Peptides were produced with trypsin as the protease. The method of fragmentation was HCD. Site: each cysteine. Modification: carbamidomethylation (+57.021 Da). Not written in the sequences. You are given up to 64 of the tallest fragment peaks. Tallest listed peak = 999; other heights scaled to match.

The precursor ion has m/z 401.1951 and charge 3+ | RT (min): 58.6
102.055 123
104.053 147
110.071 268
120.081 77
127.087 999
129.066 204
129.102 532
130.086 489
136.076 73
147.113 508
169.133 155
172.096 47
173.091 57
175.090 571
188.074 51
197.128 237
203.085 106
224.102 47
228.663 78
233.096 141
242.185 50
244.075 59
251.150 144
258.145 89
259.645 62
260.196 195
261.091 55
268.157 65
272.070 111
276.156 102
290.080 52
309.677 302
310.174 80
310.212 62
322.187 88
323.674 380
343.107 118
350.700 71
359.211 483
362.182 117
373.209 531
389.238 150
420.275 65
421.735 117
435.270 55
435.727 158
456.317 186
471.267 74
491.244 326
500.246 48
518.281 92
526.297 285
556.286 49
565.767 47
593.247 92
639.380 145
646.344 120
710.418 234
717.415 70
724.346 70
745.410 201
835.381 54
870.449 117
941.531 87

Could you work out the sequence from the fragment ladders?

Precursor m/z 401.1951 at 3+ works out to 1200.563 Da neutral mass.

Beginning at water plus a proton (19.018), read the y ions from the C-terminus:
y1 147.113: +128.095 = K
y2 276.156: +129.043 = E
y3 389.238: +113.082 = L/I
y4 526.297: +137.059 = H
y5 639.380: +113.083 = L/I
y6 710.418: +71.038 = A
y7 870.449: +160.031 = C(+57.02)
From the last y ion to the whole peptide (MH+): 331.12 = a stretch that the mass alone does not identify

Putting the steps together: [331.12 Da]CALHLEK. This is not a full sequence. L is written for L/I.

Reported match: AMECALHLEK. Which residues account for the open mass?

AME accounts for the 331.12 gap (calc. 331.120).
The whole peptide comes to 1200.563 Da, against 1200.563 measured.

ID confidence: 99%
Marked peaks:
102.055  immonium E
104.053  immonium M
110.071  immonium H
129.102  y1-H2O
130.086  y1-NH3
147.113  y1
175.090  a2
203.085  b2
258.145  y2-H2O
276.156  y2
322.187  int(ALH)
389.238  y3
435.270  int(ALHL)
435.727  y7 2+
491.244  y8-H2O 2+
500.246  y8 2+
526.297  y4
565.767  y9 2+
639.380  y5
710.418  y6
870.449  y7